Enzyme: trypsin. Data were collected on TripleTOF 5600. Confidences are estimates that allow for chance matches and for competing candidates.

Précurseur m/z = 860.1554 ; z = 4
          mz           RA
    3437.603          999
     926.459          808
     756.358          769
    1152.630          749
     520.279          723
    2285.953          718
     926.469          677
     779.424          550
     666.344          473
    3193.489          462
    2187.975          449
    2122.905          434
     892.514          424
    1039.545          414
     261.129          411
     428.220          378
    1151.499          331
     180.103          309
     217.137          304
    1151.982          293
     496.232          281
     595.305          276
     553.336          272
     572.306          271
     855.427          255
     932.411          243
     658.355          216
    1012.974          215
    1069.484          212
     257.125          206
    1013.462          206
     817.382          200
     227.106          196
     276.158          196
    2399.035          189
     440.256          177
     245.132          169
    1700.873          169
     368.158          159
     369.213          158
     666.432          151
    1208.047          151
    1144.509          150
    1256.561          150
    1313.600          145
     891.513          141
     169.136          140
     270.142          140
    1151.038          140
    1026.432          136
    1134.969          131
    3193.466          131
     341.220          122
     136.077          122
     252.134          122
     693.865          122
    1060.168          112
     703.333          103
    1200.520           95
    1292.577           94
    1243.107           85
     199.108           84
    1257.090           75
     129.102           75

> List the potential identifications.
LM[Oxidation]PEPTAVALLYAQQQQQLMHDNMGS[Phospho]GIEK (confident, 99%)

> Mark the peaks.
276.158 [y2], 1026.432 [y17^2], 2122.905 [y18], 2285.953 [y19], 2399.035 [y20], 1256.561 [y21^2], 261.129 [b2], 756.358 [b7], 855.427 [b8], 926.469 [b9], 1039.545 [b10], 1152.630 [b11], 129.102 [y1-H2O], 572.306 [y6-H3PO4], 703.333 [y7-H3PO4], 817.382 [y8-H3PO4], 932.411 [y9-H3PO4], 1069.484 [y10-H3PO4], 1200.520 [y11-H3PO4], 1313.600 [y12-H3PO4], 1012.974 [y18-H3PO4^2], 2187.975 [y19-H3PO4], 1134.969 [y19-NH3^2], 1151.038 [y20-H3PO4^2], 1243.107 [y22-H3PO4^2], 520.279 [b5-CH4SO], 3193.489 [b29-H3PO4], 3437.603 [p], 199.108 [internal PT], 217.137 [internal LM-CO], 245.132 [internal LM], 252.134 [internal PTA-H2O], 257.125 [internal QQ], 270.142 [internal PTA], 369.213 [internal PTAV], 553.336 [internal PTAVAL], 595.305 [internal PEPTAV], 136.077 [Imm-Y]